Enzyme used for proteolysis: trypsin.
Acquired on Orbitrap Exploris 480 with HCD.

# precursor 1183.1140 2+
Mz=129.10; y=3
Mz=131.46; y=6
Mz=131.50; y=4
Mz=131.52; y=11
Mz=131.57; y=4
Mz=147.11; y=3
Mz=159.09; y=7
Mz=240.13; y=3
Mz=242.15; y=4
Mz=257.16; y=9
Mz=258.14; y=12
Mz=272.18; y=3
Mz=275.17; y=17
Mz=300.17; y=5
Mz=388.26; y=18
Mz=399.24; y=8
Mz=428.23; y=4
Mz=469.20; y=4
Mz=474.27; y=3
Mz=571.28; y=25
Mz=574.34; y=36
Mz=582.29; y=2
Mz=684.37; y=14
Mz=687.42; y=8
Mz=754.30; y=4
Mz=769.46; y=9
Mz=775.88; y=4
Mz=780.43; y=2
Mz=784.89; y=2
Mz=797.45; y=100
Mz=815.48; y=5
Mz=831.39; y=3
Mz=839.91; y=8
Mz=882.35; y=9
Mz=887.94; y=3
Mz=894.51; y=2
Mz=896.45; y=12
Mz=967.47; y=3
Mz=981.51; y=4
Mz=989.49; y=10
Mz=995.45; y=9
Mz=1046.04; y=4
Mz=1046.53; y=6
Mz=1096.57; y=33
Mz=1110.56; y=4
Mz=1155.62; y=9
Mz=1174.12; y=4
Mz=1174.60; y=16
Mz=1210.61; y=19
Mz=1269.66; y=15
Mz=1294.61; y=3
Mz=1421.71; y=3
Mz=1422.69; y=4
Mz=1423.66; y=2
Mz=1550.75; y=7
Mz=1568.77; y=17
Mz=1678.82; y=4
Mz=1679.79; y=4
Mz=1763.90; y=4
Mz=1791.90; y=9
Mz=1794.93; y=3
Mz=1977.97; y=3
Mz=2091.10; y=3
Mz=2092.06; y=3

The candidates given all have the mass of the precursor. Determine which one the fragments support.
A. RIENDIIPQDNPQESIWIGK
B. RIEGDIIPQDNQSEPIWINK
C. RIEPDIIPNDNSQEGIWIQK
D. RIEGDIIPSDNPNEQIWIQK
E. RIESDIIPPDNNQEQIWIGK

D, sequence RIEGDIIPSDNPNEQIWIQK. Matched b and y ions: 2 for A, 9 for B, 13 for C, 28 for D and 2 for E.

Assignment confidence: confident, 99%
Peaks accounted for:
mz,ion
797.45,b7
574.34,y4
1096.57,b10
571.28,b5
1210.61,b11
388.26,y3
275.17,y2
1568.77,y13
1174.60,p-NH3 2+
1269.66,y10
684.37,b6
258.14,y2-NH3
896.45,b16 2+
989.49,b17 2+
1791.90,b16
769.46,a7
1155.62,y9
257.16,y2-H2O
839.91,b15 2+
399.24,b3
687.42,y5
1550.75,b14
159.09,immonium W
815.48,y6
300.17,int. IW
1678.82,b15
1046.04,b18 2+
775.88,b14 2+
242.15,int. QI
428.23,int. QIW
469.20,int. PNEQ
1763.90,a16
1174.12,p-H2O 2+
147.11,y1
272.18,int. IW-CO
887.94,b16-NH3 2+
129.10,y1-H2O
1977.97,b17
1421.71,b13
831.39,b15-NH3 2+
1794.93,y15
780.43,b7-NH3
582.29,int. PNEQI
894.51,b8
784.89,y13 2+